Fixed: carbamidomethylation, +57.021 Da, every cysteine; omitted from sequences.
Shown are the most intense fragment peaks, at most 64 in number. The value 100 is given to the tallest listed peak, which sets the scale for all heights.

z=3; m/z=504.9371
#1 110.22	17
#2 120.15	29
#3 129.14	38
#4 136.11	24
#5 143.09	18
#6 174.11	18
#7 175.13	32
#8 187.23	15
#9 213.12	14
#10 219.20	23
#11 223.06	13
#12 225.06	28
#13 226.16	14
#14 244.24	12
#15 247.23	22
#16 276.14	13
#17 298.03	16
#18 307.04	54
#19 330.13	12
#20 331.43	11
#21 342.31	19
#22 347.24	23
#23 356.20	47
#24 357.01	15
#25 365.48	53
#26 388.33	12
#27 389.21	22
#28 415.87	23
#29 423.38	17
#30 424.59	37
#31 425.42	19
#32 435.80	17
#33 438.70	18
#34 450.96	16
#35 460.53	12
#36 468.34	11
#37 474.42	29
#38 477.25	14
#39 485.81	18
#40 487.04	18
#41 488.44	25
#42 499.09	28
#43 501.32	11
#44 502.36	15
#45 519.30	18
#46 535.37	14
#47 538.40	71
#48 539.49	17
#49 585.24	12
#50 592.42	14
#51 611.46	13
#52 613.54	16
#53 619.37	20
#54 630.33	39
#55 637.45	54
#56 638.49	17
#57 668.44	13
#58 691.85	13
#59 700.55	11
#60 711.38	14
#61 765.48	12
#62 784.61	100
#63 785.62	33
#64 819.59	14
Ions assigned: 175.13 is y1 +R | 538.40 is y4 +SYL | 637.45 is y5 +V | 784.61 is y6 +F | 225.06 is b2 +HS | 630.33 is b5 +YNK | 365.48 is b6^2+ +V | 438.70 is b7^2+ +F | 488.44 is b8^2+ +V | 613.54 is b10^2+ +SY | 619.37 is y5-H2O | 711.38 is b6-H2O | 356.20 is b6-H2O^2+ | 499.09 is parent-H2O^3+ | 120.15 is Imm-F | 136.11 is Imm-Y | 539.49 is y4 iso1 | 638.49 is y5 iso1 | 785.62 is y6 iso1
Matches: {"HSYNKVFVSYLR": "99%"}
Elemental formula: C71H105N19O18
Precursor error: +0.6 ppm
Matched intensity: 46%
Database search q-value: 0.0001
From protein: Proline--tRNA ligase (proS, A9W1L5)
Observed mass: 1511.789 Da
Residues the ladder does not order: H1-S2, Y3-K5, S9-Y10

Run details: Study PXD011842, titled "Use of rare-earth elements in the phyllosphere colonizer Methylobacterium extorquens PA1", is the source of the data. Sample source (organism): Methylorubrum extorquens PA1. The sample: strain: PA1; material: bacterial cells. Proteins were proteolysed with trypsin. Run on Orbitrap Fusion, fragmented with HCD. Fragment tolerance: 0.5 m/z.